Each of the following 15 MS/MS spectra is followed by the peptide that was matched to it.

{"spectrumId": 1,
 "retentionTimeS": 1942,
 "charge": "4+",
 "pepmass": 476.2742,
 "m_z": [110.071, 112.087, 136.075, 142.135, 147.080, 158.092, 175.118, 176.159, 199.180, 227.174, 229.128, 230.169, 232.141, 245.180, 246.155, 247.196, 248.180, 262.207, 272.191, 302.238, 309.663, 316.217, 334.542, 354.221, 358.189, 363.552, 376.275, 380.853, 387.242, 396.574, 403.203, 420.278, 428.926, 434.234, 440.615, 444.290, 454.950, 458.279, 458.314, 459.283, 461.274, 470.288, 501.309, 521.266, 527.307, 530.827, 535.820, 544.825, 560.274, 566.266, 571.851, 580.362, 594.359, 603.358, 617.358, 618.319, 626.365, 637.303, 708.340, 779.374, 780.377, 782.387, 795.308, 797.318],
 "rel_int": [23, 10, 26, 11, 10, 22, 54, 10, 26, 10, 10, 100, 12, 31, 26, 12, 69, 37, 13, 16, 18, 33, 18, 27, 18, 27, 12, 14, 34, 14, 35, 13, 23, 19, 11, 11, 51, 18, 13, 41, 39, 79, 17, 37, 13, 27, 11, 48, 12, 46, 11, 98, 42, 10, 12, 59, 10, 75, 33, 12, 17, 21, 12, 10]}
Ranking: {"[TMT6plex]-K[TMT6plex]REESVPPSSTAR": "99%"}
Peak assignments:
112.087 → R-NH3 immonium
158.092 → y1-NH3
175.118 → y1
229.128 → y2-NH3
230.169 → intact tag
246.155 → y2
309.663 → y6++
334.542 → b4+++
358.189 → y7++
363.552 → b5+++
396.574 → b6+++
428.926 → b7+++
434.234 → y4
461.274 → b8+++
501.309 → b4++
521.266 → y5
535.820 → b5-H2O++
544.825 → b5++
594.359 → b6++
618.319 → y6

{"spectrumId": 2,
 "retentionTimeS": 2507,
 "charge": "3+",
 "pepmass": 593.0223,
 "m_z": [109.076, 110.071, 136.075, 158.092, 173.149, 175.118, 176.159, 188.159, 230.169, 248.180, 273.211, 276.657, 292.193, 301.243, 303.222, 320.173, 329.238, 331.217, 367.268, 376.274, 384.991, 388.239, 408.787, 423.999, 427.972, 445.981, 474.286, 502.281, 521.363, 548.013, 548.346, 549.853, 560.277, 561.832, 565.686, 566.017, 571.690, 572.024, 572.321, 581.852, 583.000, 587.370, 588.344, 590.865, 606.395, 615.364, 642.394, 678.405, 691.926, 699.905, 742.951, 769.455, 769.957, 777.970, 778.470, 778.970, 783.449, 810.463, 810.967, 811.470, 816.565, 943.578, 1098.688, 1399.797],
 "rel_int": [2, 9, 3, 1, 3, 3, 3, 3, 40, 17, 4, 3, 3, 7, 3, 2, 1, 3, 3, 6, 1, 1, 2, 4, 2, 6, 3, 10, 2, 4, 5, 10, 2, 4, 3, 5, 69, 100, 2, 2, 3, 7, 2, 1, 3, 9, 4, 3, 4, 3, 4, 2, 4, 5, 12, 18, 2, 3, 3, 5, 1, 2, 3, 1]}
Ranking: {"[TMT6plex]-TGNLPANM[Oxidation]K[TMT6plex]K[TMT6plex]": "90%"}
Peak assignments:
230.169 → intact tag
303.222 → a1
331.217 → b1
367.268 → y2++
376.274 → y1
388.239 → b2
474.286 → a3
502.281 → b3
549.853 → y6-CH4SO++
571.690 → prec-CH4SO+++
572.024 → prec-CH4SO+++ 13C
581.852 → y6++
587.370 → a4
615.364 → b4
783.449 → b6
816.565 → y3-CH4SO

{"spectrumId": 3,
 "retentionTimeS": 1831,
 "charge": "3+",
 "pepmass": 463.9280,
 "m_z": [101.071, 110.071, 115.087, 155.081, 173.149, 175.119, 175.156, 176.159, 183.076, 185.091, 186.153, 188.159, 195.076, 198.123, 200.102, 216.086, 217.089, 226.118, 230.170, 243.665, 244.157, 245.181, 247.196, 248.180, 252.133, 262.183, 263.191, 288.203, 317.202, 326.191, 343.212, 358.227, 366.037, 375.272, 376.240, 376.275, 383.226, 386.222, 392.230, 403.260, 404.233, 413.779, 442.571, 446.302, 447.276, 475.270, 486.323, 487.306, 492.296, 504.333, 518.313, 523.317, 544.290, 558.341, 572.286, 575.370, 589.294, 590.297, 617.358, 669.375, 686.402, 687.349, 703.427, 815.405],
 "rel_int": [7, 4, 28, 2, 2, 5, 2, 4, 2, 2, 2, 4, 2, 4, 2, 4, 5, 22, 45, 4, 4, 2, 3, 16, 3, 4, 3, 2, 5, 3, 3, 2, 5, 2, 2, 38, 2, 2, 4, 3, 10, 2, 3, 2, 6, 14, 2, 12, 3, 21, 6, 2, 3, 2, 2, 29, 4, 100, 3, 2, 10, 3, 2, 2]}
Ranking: {"[TMT6plex]-SSADPQAQK[TMT6plex]": "99%"}
Peak assignments:
101.071 → Q immonium
198.123 → internal PQ-CO
200.102 → internal QA
226.118 → internal PQ
230.170 → intact tag
244.157 → y2-NH3++
317.202 → b1
376.240 → a2
376.275 → y1
386.222 → b2-H2O
392.230 → y5-NH3++
404.233 → b2
447.276 → a3
475.270 → b3
486.323 → y2-H2O
487.306 → y2-NH3
504.333 → y2
558.341 → y3-NH3
572.286 → b4-H2O
575.370 → y3
590.297 → b4
686.402 → y4-NH3
687.349 → b5
703.427 → y4
815.405 → b6

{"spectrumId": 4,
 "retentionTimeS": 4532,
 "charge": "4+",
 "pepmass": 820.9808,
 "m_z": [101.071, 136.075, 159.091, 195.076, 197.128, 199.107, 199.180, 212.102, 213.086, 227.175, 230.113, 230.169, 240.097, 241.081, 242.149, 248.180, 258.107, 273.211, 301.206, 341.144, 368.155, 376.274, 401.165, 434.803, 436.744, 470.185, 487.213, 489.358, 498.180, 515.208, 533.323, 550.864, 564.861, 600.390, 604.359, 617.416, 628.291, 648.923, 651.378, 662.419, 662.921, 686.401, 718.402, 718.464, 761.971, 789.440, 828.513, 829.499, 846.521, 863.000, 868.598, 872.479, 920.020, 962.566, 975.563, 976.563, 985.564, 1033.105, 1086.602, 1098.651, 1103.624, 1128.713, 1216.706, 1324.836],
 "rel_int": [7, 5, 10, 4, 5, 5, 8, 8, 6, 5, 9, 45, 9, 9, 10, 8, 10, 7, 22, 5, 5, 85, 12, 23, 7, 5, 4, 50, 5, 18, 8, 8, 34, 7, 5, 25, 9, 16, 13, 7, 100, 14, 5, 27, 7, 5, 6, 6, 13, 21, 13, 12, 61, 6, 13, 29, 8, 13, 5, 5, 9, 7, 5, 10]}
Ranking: {"[TMT6plex]-APLK[TMT6plex]PYPVPTSDNILIQEQTQLK[TMT6plex]": "99%"}
Peak assignments:
101.071 → Q immonium
136.075 → Y immonium
197.128 → internal PV
199.107 → internal PT
199.180 → internal IL-CO
212.102 → internal QT-H2O
227.175 → internal IL
230.113 → internal QT
230.169 → intact tag
240.097 → internal QE-H2O
242.149 → internal IQ
258.107 → internal QE
273.211 → a1
301.206 → b1
376.274 → y1
401.165 → internal PTSD
434.803 → b4++
487.213 → internal QEQT
489.358 → y2
515.208 → internal PTSDN
564.861 → b6++
600.390 → y3-NH3
617.416 → y3
628.291 → internal PTSDNI
662.921 → b8++
718.464 → y4
761.971 → b10++
828.513 → y5-H2O
829.499 → y5-NH3
846.521 → y5
863.000 → b12++
868.598 → b4
920.020 → b13++
975.563 → y6
976.563 → b14++
1033.105 → b15++
1086.602 → y7-NH3
1103.624 → y7
1128.713 → b6
1216.706 → y8
1324.836 → b8

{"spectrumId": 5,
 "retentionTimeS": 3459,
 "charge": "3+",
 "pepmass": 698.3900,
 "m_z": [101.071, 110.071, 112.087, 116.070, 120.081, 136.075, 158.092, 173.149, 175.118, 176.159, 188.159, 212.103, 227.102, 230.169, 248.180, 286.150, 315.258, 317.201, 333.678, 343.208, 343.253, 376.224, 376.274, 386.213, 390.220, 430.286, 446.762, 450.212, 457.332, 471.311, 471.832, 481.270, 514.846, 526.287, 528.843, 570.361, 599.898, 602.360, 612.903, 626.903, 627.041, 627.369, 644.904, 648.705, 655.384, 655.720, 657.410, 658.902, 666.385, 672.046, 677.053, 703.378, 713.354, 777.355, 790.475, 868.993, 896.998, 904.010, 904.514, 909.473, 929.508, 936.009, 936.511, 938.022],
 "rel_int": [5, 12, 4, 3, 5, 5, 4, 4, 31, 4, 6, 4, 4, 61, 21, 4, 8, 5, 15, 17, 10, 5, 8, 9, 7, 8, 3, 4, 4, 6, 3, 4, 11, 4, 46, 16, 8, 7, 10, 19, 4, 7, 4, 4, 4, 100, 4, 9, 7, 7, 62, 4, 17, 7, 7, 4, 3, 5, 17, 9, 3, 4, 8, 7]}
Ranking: {"[TMT6plex]-LQLK[TMT6plex]DM[Oxidation]IPTEM[Oxidation]QR": "90%"}
Peak assignments:
101.071 → Q immonium
112.087 → R-NH3 immonium
158.092 → y1-NH3
175.118 → y1
230.169 → intact tag
286.150 → y2-NH3
315.258 → a1
343.253 → b1
386.213 → y3-CH4SO
450.212 → y3
471.311 → b2
528.843 → b5++
602.360 → b6++
658.902 → b7++
677.053 → prec-CH4SO+++
713.354 → y6-CH4SO
777.355 → y6

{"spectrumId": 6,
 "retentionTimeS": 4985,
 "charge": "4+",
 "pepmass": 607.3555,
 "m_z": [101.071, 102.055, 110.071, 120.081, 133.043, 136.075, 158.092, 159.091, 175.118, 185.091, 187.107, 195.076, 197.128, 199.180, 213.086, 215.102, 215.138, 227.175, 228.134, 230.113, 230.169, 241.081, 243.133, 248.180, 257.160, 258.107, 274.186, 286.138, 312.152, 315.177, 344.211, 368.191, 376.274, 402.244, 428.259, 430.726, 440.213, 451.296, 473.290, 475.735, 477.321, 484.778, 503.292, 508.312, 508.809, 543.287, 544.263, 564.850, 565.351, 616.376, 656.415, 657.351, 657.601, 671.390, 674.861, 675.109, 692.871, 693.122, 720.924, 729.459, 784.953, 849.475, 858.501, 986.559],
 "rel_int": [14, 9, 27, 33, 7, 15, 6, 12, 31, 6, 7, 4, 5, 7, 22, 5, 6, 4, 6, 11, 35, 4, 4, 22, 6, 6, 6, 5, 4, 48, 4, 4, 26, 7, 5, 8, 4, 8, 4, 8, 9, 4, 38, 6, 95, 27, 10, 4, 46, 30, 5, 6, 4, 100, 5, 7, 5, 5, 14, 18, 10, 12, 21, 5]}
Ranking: {"[TMT6plex]-NSLK[TMT6plex]DLPDVQELITQVR": "99%"}
Peak assignments:
101.071 → Q immonium
102.055 → E immonium
158.092 → y1-NH3
175.118 → y1
185.091 → internal PD-CO
187.107 → internal DV-CO
197.128 → internal IT-H2O
199.180 → internal LI-CO
213.086 → internal PD
215.102 → internal DV
215.138 → internal IT
227.175 → internal LI
228.134 → internal VQ
230.113 → internal TQ
230.169 → intact tag
243.133 → internal EL
257.160 → y2-NH3
258.107 → internal QE
274.186 → y2
312.152 → internal PDV
344.211 → b1
402.244 → y3
440.213 → internal PDVQ
451.296 → b4++
473.290 → internal K[TMT6plex]D
484.778 → y8-H2O++
503.292 → y4
508.809 → b5++
565.351 → b6++
616.376 → y5
671.390 → b8++
720.924 → b9++
729.459 → y6
784.953 → b10++
849.475 → b11++
858.501 → y7
986.559 → y8

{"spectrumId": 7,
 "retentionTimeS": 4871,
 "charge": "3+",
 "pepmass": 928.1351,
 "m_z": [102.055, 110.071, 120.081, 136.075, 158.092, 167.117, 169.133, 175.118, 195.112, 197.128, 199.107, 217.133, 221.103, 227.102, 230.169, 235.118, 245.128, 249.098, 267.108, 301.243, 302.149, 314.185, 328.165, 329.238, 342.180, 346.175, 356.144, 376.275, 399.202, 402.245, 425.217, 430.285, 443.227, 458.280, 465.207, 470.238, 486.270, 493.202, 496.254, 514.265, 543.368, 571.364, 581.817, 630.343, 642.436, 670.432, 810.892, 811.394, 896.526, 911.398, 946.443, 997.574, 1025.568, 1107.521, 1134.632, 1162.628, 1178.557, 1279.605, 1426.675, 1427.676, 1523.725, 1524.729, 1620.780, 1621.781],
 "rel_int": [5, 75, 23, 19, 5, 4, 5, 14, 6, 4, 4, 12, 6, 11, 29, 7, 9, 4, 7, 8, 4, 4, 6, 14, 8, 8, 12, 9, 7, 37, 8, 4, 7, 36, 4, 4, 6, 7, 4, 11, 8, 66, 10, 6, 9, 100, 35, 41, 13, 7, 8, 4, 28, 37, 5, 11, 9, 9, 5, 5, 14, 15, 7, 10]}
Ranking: {"[TMT6plex]-VELVPEEHPPFTAPVSFC[Carbamidomethyl]DLGGR": "99%"}
Peak assignments:
102.055 → E immonium
110.071 → H immonium
120.081 → F immonium
158.092 → y1-NH3
167.117 → internal PP-CO
169.133 → internal VP-CO
175.118 → y1
195.112 → internal PP
197.128 → internal VP
199.107 → internal PE-CO
217.133 → internal PF-CO
227.102 → internal PE
230.169 → intact tag
235.118 → internal HP
245.128 → internal PF
249.098 → internal EH-H2O
267.108 → internal EH
301.243 → a1
328.165 → internal PFT-H2O
329.238 → b1
342.180 → internal PPF
346.175 → internal PFT
356.144 → internal PEE
402.245 → y4
430.285 → a2
443.227 → internal PPFT
458.280 → b2
493.202 → internal PEEH
514.265 → internal PPFTA
543.368 → a3
571.364 → b3
581.817 → b8++
630.343 → b9++
642.436 → a4
670.432 → b4
810.892 → y15++
811.394 → y15++ 13C
896.526 → b6
911.398 → y8
997.574 → a7
1025.568 → b7
1107.521 → y10
1134.632 → a8
1162.628 → b8
1178.557 → y11
1279.605 → y12
1426.675 → y13
1427.676 → y13 13C
1523.725 → y14
1524.729 → y14 13C
1620.780 → y15
1621.781 → y15 13C

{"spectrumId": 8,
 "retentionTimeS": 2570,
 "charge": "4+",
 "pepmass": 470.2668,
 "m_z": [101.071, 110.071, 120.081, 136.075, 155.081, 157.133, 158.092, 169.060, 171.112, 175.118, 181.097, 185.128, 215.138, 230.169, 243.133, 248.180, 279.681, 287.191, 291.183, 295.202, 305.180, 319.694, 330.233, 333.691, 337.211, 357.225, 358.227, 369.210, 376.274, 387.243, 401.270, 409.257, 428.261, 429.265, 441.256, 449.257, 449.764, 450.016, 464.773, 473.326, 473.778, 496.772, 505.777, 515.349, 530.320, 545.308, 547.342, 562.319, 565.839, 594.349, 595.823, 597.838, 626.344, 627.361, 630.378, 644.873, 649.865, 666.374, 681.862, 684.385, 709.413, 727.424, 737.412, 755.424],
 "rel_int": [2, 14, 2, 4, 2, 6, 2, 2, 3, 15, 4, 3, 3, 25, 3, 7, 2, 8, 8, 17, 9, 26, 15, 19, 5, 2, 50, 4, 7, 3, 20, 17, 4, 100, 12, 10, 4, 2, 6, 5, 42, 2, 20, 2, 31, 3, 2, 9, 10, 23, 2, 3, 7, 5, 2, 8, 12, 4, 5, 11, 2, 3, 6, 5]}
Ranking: {"[TMT6plex]-GAAPTGAIETTM[Oxidation]K[TMT6plex]R": "99%"}
Peak assignments:
157.133 → internal AI-CO
158.092 → y1-NH3
175.118 → y1
185.128 → internal AI
215.138 → internal IE-CO
230.169 → intact tag
243.133 → internal IE
287.191 → b1
330.233 → a2
358.227 → b2
401.270 → a3
409.257 → y5-CH4SO++
429.265 → b3
441.256 → y5++
473.778 → y6-CH4SO++
496.772 → y6-H2O++
505.777 → y6++
515.349 → y2-NH3
530.320 → y7-CH4SO++
562.319 → y7++
565.839 → y8-CH4SO++
594.349 → y9-CH4SO++
597.838 → y8++
626.344 → y9++
627.361 → b5
666.374 → b6-H2O
684.385 → b6
727.424 → a7
737.412 → b7-H2O
755.424 → b7

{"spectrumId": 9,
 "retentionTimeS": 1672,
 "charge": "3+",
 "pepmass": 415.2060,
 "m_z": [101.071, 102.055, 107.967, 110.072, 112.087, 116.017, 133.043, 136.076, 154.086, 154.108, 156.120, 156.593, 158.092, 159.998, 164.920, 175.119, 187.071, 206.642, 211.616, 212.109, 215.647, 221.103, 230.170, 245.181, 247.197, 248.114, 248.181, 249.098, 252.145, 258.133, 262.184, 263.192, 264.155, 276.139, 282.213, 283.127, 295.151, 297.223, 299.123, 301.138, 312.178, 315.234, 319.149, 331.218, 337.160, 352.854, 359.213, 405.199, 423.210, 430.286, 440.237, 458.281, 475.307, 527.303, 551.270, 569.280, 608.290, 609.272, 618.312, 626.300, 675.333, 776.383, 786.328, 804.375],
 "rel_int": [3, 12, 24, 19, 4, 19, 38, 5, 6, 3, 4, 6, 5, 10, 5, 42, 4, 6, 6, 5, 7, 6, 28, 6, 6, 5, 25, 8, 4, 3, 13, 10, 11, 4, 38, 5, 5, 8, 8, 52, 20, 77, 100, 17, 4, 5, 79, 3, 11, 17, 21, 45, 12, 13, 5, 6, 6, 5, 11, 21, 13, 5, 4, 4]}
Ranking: {"[TMT6plex]-EVC[Carbamidomethyl]GEQHR": "99%"}
Peak assignments:
101.071 → Q immonium
102.055 → E immonium
110.072 → H immonium
112.087 → R-NH3 immonium
133.043 → C(cam) immonium
156.593 → y2++
158.092 → y1-NH3
175.119 → y1
212.109 → y3-NH3++
230.170 → intact tag
276.139 → y4-H2O++
295.151 → y2-NH3
312.178 → y2
331.218 → a1
359.213 → b1
423.210 → y3-NH3
430.286 → a2
440.237 → y3
458.281 → b2
551.270 → y4-H2O
569.280 → y4
608.290 → y5-H2O
609.272 → y5-NH3
618.312 → b3
626.300 → y5
675.333 → b4
776.383 → a5
786.328 → y6
804.375 → b5

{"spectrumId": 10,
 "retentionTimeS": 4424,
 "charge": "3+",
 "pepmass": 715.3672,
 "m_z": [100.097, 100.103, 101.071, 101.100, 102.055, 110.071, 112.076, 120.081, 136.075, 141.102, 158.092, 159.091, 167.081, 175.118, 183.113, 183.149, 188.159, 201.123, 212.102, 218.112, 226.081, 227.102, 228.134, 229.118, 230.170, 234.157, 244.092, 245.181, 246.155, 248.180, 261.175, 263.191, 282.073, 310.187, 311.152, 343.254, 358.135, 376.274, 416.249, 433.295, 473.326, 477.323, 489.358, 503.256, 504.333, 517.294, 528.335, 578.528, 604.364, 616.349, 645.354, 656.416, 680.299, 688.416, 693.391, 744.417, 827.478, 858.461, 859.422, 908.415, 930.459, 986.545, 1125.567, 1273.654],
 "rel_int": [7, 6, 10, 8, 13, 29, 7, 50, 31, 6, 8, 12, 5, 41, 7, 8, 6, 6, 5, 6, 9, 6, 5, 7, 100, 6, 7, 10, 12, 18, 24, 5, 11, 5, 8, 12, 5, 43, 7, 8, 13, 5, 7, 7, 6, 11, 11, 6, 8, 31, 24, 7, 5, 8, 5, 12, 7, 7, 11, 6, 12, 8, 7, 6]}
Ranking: {"[TMT6plex]-WTQVNQDLADQLQEAR": "99%"}
Peak assignments:
101.071 → Q immonium
102.055 → E immonium
158.092 → y1-NH3
159.091 → W immonium
175.118 → y1
230.170 → intact tag
246.155 → y2
358.135 → internal NQD
416.249 → b1
503.256 → y4
517.294 → b2
645.354 → b3
744.417 → b4
858.461 → b5
859.422 → y7
930.459 → y8

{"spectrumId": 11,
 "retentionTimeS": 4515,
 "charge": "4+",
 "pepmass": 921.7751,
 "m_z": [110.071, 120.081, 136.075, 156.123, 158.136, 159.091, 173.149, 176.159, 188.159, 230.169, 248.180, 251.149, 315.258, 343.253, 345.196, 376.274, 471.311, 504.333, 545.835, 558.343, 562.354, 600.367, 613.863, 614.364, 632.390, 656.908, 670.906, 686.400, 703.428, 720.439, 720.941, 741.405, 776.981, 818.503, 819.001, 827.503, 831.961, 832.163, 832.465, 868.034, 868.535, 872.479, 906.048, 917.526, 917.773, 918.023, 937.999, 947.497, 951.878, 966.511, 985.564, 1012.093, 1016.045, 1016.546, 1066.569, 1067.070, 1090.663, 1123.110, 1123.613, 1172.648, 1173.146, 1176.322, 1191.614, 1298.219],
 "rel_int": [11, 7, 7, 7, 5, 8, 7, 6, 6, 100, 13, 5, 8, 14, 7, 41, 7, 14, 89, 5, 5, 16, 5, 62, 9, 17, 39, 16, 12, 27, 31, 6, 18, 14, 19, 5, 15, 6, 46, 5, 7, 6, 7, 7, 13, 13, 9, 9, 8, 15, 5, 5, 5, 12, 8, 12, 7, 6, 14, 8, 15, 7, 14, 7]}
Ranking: {"[TMT6plex]-LQFK[TMT6plex]DHIVLTVGPDK[TMT6plex]NPFDEAQQK[TMT6plex]": "99%"}
Peak assignments:
110.071 → H immonium
120.081 → F immonium
230.169 → intact tag
251.149 → internal HI
315.258 → a1
343.253 → b1
376.274 → y1
471.311 → b2
504.333 → y2
545.835 → b5++
600.367 → b3-H2O
614.364 → b6++
632.390 → y3
670.906 → b7++
686.400 → y4-NH3
703.428 → y4
720.439 → b8++
720.941 → b8++ 13C
776.981 → b9++
818.503 → b10-H2O++
819.001 → b10-H2O++ 13C
827.503 → b10++
831.961 → y10++
832.465 → y5
868.034 → b11-H2O++
868.535 → b11-H2O++ 13C
917.526 → prec-NH3++++
917.773 → prec-NH3++++ 13C
918.023 → prec-NH3++++ 13C2
937.999 → y12++
947.497 → y6
966.511 → y13++
1016.045 → y14++
1066.569 → y15++
1067.070 → y15++ 13C
1090.663 → b5
1123.110 → y16++
1123.613 → y16++ 13C
1172.648 → y17++
1173.146 → y17++ 13C
1191.614 → y8

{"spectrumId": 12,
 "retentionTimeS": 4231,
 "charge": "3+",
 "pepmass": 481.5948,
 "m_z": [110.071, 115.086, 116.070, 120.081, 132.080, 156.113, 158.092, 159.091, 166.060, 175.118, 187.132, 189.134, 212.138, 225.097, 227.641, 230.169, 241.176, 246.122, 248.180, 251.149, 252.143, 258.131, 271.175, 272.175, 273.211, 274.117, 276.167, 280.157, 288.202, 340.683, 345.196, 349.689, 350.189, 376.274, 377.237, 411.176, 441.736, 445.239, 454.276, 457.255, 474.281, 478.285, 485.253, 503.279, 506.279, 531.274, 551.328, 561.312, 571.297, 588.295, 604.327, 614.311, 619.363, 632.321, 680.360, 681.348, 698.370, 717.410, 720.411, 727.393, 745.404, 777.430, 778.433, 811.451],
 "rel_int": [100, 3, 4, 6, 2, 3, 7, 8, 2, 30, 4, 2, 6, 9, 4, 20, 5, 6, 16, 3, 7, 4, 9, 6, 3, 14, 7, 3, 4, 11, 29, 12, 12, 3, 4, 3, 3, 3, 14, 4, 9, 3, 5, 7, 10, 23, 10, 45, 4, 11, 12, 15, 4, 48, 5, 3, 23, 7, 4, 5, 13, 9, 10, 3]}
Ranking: {"[TMT6plex]-DWTIHSWIR": "99%"}
Peak assignments:
110.071 → H immonium
158.092 → y1-NH3
159.091 → W immonium
175.118 → y1
225.097 → internal HS
230.169 → intact tag
246.122 → internal SW-CO
251.149 → internal IH
271.175 → y2-NH3
274.117 → internal SW
288.202 → y2
340.683 → y5-H2O++
345.196 → b1
349.689 → y5++
411.176 → internal HSW
441.736 → b5++
457.255 → y3-NH3
474.281 → y3
485.253 → b6++
503.279 → a2
531.274 → b2
561.312 → y4
604.327 → a3
614.311 → b3-H2O
632.321 → b3
680.360 → y5-H2O
681.348 → y5-NH3
698.370 → y5
717.410 → a4
727.393 → b4-H2O
745.404 → b4
811.451 → y6

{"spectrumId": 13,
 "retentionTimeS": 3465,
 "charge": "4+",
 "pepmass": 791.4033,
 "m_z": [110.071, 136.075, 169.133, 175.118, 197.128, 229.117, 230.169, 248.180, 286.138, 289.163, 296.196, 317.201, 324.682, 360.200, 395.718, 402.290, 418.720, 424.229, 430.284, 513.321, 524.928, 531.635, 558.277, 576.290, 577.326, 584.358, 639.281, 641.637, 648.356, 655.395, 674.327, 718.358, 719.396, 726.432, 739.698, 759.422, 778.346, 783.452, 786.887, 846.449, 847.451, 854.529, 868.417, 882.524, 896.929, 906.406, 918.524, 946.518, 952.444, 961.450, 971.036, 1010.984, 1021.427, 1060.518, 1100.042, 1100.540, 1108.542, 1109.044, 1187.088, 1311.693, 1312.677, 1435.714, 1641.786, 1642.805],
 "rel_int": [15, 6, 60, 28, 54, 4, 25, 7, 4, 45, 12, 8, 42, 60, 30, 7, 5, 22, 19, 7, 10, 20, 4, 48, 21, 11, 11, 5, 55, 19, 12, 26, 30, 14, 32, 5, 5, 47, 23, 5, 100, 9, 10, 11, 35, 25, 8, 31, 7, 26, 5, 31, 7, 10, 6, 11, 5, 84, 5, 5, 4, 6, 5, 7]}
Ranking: {"[TMT6plex]-SIM[Oxidation]AAAGVPVVEGYHGK[TMT6plex]DQSDQC[Carbamidomethyl]LR": "99%"}
Peak assignments:
110.071 → H immonium
136.075 → Y immonium
169.133 → internal VP-CO
175.118 → y1
197.128 → internal VP
229.117 → internal VE
230.169 → intact tag
286.138 → internal VEG
296.196 → internal VPV
317.201 → b1
402.290 → a2
430.284 → b2
513.321 → b3-CH4SO
524.928 → y11+++
558.277 → y4-H2O
576.290 → y4
584.358 → b4-CH4SO
648.356 → b4
655.395 → b5-CH4SO
674.327 → y15+++
718.358 → y10++
719.396 → b5
726.432 → b6-CH4SO
739.698 → y17+++
778.346 → y6
783.452 → b7-CH4SO
786.887 → y11++
847.451 → b7
868.417 → y12++
882.524 → b8-CH4SO
896.929 → y13++
906.406 → y7
918.524 → a8
946.518 → b8
952.444 → y14-H2O++
961.450 → y14++
1010.984 → y15++
1021.427 → y8
1060.518 → y16++
1100.042 → y17-H2O++
1100.540 → y17-NH3++
1109.044 → y17++
1187.088 → y19++
1435.714 → y10

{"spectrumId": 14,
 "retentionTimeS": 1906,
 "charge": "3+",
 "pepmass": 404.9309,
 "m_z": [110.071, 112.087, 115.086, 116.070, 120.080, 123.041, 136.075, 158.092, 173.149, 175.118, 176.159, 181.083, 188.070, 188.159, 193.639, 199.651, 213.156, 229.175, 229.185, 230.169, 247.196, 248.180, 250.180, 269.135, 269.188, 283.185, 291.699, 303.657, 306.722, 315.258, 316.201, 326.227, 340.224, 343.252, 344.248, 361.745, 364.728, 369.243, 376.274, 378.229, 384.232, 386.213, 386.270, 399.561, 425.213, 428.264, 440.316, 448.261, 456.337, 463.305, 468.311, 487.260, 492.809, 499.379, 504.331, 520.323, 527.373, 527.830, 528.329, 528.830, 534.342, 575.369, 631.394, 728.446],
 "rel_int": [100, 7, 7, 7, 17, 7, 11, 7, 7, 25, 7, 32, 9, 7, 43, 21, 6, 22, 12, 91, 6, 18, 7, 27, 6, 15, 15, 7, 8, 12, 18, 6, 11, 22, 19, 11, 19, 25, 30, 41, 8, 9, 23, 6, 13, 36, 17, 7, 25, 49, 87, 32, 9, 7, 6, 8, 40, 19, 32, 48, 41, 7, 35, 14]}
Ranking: {"[TMT6plex]-RVPPASK[TMT6plex]": "99%"}
Peak assignments:
112.087 → R-NH3 immonium
193.639 → b1++
230.169 → intact tag
283.185 → b3-NH3++
291.699 → b3++
316.201 → y4++
340.224 → b4++
364.728 → y5++
376.274 → y1
386.270 → b1
463.305 → y2
468.311 → b2-NH3
534.342 → y3
631.394 → y4
728.446 → y5

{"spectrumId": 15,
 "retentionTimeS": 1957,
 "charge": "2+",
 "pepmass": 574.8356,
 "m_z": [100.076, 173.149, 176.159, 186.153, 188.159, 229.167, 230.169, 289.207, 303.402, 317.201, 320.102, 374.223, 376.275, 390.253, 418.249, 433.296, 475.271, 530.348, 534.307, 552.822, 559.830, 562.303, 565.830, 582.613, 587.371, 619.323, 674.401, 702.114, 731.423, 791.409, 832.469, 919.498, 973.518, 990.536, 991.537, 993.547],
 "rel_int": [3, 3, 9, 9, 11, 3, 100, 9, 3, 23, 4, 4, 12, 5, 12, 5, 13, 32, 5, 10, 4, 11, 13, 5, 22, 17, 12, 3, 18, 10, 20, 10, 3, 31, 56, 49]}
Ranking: {"[TMT6plex]-STGSGPGK[TMT6plex]": "99%"}
Peak assignments:
230.169 → intact tag
289.207 → a1
317.201 → b1
376.275 → y1
390.253 → a2
418.249 → b2
433.296 → y2
475.271 → b3
530.348 → y3
534.307 → a4
562.303 → b4
565.830 → prec-H2O++
587.371 → y4
619.323 → b5
674.401 → y5
731.423 → y6
832.469 → y7

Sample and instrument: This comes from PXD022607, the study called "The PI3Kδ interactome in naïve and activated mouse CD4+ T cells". The sample comes from Mus musculus. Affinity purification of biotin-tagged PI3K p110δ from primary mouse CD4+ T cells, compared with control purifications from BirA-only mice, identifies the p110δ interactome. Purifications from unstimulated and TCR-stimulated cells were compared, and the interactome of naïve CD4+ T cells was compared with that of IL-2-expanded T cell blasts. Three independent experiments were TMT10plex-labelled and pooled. Streptavidin pull-down of p110δ-AviTag or control from lysates; in-gel trypsin digestion; TMT10plex labelling; high-pH reversed-phase fractionation; nLC-MS/MS on Q Exactive Plus with HCD. Conditions of this sample: material: CD4+ T cell blasts; extract: streptavidin affinity purification; mixed: p110δ-AviTag vs control pull-down, unstimulated vs TCR-stimulated. Proteins were digested with trypsin. The instrument in this experiment was Q Exactive Plus; ions were fragmented by HCD.